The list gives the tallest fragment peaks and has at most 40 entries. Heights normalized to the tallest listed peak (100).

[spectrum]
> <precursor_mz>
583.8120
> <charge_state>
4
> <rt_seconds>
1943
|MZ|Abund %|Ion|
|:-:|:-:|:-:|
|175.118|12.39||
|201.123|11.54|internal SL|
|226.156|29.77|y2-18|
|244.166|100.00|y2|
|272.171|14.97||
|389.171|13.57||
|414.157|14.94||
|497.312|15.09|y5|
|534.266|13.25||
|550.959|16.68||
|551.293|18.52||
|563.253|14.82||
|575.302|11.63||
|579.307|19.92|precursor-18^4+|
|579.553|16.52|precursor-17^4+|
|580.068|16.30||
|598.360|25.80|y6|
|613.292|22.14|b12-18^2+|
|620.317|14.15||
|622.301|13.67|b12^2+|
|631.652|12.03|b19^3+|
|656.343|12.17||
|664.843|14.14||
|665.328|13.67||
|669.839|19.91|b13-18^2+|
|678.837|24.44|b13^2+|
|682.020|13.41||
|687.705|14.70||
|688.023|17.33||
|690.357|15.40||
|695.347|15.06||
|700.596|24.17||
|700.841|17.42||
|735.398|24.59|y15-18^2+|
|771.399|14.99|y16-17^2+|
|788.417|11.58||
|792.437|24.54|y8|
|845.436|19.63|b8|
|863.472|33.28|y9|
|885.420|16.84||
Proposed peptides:
1) KLDSTQTAHSSSLIAGHTGPVPK [90%]
Mods: none; Chemical formula: C100H166N30O34; Monoisotopic mass: 2331.2183 Da; Error: +0.3 ppm; Matched intensity: 55%; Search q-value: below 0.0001; Species: Mus musculus; Neutral mass: 2331.219 Da

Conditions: organism=Mus musculus. Recorded for this sample: strain: NRAS-mutated mouse melanoma cells; material: cultured melanoma cells; medium: HAM F-12 with 10% fetal bovine serum; extract: anti-ARAF immunoprecipitation, on-bead tryptic digest. Enzyme used for proteolysis: trypsin. Recorded with HCD fragmentation (instrument: Q Exactive HF-X).